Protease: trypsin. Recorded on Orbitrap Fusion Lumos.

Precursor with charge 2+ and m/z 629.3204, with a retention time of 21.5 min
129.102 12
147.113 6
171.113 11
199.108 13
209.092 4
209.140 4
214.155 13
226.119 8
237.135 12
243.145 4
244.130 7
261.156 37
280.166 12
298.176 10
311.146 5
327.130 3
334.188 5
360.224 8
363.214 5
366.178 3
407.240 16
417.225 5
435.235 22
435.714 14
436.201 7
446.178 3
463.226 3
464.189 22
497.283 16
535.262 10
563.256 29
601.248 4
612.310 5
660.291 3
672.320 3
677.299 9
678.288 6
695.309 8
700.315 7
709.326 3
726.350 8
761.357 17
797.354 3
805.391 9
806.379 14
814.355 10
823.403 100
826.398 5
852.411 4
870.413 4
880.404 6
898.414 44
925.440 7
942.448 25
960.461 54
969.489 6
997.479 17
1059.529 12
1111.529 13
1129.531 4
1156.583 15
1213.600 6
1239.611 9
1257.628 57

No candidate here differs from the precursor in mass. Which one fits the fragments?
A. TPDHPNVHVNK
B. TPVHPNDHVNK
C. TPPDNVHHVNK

B, that is, TPVHPNDHVNK.

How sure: 99%
What each peak is: {"147.11": "y1", "261.16": "y2", "360.22": "y3", "497.28": "y4", "612.31": "y5", "726.35": "y6", "823.40": "y7", "960.46": "y8", "1059.53": "y9", "1156.58": "y10", "199.11": "b2", "298.18": "b3", "435.24": "b4", "761.36": "b7", "898.41": "b8", "997.48": "b9", "1111.53": "b10", "129.10": "y1-H2O", "243.15": "y2-H2O", "244.13": "y2-NH3", "709.33": "y6-NH3", "805.39": "y7-H2O", "806.38": "y7-NH3", "942.45": "y8-H2O", "280.17": "b3-H2O", "417.23": "b4-H2O", "880.40": "b8-H2O", "171.11": "a2", "407.24": "a4", "969.49": "a9", "1257.63": "precursor", "209.14": "internal VH-CO", "237.14": "internal VH", "327.13": "internal PND", "334.19": "internal PVH", "464.19": "internal HPND", "563.26": "internal PNDHV", "677.30": "internal PNDHVN"}